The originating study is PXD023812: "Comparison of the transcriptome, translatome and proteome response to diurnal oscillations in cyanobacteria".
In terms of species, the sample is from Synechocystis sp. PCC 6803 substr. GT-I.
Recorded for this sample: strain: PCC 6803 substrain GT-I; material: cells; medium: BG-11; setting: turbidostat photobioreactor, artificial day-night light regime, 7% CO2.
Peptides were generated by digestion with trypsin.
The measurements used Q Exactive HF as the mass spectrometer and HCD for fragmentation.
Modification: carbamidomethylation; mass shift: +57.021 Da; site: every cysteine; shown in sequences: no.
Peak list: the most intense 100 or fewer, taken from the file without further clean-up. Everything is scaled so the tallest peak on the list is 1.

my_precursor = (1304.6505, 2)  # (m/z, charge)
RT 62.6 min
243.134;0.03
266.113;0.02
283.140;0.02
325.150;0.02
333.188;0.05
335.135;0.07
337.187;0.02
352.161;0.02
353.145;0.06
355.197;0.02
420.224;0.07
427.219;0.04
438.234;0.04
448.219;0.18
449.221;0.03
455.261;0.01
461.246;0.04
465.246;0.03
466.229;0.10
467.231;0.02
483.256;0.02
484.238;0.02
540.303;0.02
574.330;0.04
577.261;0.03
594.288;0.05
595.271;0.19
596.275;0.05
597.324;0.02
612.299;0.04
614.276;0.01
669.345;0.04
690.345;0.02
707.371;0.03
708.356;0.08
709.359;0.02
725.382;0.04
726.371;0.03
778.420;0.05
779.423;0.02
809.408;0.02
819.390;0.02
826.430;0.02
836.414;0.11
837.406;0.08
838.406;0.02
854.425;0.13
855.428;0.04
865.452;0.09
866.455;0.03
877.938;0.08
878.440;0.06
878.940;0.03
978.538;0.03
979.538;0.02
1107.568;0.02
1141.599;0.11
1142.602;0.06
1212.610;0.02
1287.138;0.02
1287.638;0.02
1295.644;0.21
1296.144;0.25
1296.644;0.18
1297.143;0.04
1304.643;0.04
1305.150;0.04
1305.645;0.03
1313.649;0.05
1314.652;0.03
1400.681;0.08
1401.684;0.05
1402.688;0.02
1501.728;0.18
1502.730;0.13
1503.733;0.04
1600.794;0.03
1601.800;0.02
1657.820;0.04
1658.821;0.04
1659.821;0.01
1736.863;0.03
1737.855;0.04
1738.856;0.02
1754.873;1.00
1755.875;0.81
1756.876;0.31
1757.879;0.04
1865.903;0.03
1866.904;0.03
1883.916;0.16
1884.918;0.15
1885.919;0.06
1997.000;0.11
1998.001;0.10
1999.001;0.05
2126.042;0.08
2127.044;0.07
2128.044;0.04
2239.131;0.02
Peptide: QGPSLELEPGVTSGDYLSGFLQGTR [99%]
Precursor error: +1.8 ppm
Share of listed intensity explained: 87%
Backbone bonds with an ion: 18 of 24
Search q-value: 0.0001
Protein: Glucose-6-phosphate isomerase (pgi, P52983)
Position in protein: 378-402
Peak assignments: 333.188 [y3], 461.246 [y4], 574.330 [y5], 778.420 [y7], 865.452 [y8], 978.538 [y9], 1141.599 [y10], 1313.649 [y12], 1400.681 [y13], 1501.728 [y14], 1600.794 [y15], 1657.820 [y16], 1754.873 [y17], 877.938 [y17^2+], 1883.916 [y18], 1997.000 [y19], 2126.042 [y20], 2239.131 [y21], 283.140 [b3], 483.256 [b5], 612.299 [b6], 725.382 [b7], 854.425 [b8], 1107.568 [b11], 1295.644 [b13], 1736.863 [y17-H2O], 1737.855 [y17-NH3], 1865.903 [y18-H2O], 266.113 [b3-NH3], 352.161 [b4-H2O], 353.145 [b4-NH3], 465.246 [b5-H2O], 466.229 [b5-NH3], 594.288 [b6-H2O], 595.271 [b6-NH3], 707.371 [b7-H2O], 708.356 [b7-NH3], 836.414 [b8-H2O], 837.406 [b8-NH3], 455.261 [a5], 826.430 [a8], 1304.643 [parent^2+], 243.134 [internal LE], 355.197 [internal GPSL], 427.219 [internal PSLE], 540.303 [internal PSLEL], 669.345 [internal PSLELE], 467.231 [b5-NH3 iso1], 596.275 [b6-NH3 iso1], 709.359 [b7-NH3 iso1], 779.423 [y7 iso1], 838.406 [b8-NH3 iso1], 855.428 [b8 iso1], 866.455 [y8 iso1], 878.440 [y17^2+ iso1], 878.940 [y17^2+ iso2], 979.538 [y9 iso1], 1142.602 [y10 iso1], 1296.644 [b13 iso1], 1305.150 [parent^2+ iso1], 1305.645 [parent^2+ iso2], 1314.652 [y12 iso1], 1401.684 [y13 iso1], 1402.688 [y13 iso2], 1502.730 [y14 iso1], 1503.733 [y14 iso2], 1601.800 [y15 iso1], 1658.821 [y16 iso1], 1659.821 [y16 iso2], 1738.856 [y17-NH3 iso1], 1755.875 [y17 iso1], 1756.876 [y17 iso2], 1757.879 [y17 iso3], 1866.904 [y18-H2O iso1], 1884.918 [y18 iso1], 1885.919 [y18 iso2], 1998.001 [y19 iso1], 1999.001 [y19 iso2], 2127.044 [y20 iso1], 2128.044 [y20 iso2]